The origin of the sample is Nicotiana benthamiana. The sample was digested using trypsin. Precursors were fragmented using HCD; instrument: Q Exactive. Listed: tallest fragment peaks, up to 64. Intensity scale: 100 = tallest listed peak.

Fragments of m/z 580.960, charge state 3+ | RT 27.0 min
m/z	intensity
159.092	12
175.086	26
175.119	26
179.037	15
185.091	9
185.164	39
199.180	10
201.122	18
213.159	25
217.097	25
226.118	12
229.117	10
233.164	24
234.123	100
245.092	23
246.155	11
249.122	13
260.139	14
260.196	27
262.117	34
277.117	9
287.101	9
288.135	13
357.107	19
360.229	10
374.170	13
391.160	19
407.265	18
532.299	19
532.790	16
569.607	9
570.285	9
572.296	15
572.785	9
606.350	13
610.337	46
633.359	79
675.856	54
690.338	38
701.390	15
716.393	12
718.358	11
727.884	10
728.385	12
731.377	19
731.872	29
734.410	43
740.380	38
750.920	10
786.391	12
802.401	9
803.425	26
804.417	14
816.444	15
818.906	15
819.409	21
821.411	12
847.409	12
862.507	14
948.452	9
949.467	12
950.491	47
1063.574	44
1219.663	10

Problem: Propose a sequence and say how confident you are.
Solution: NFEMGVSNKTPEFIK
Conf.: very high

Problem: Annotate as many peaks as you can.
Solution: [(260.20, "y2 +IK"), (407.27, "y3 +F"), (633.36, "y5 +PE"), (734.41, "y6 +T"), (862.51, "y7 +K"), (1063.57, "y9 +SN"), (532.30, "y9^2"), (1219.66, "y11 +GV"), (610.34, "y11^2"), (675.86, "y12^2 +M"), (740.38, "y13^2 +E"), (262.12, "b2 +NF"), (391.16, "b3 +E"), (260.14, "y4-NH3^2"), (716.39, "y6-H2O"), (731.38, "y13-H2O^2"), (731.87, "y13-NH3^2"), (245.09, "b2-NH3"), (234.12, "a2"), (249.12, "internal FE-CO"), (277.12, "internal FE"), (288.14, "internal MGV"), (374.17, "internal PEF")]

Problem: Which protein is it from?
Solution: Elongation factor 1-gamma 2-like isoform X1 (LOC104212424, A0A1U7V0P8, Nicotiana sylvestris), residues 33 to 47 (other genes whose proteins hold it: 3).

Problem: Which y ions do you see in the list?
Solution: y2, y3, y5, y6, y7, y9, y11, y12 and y13.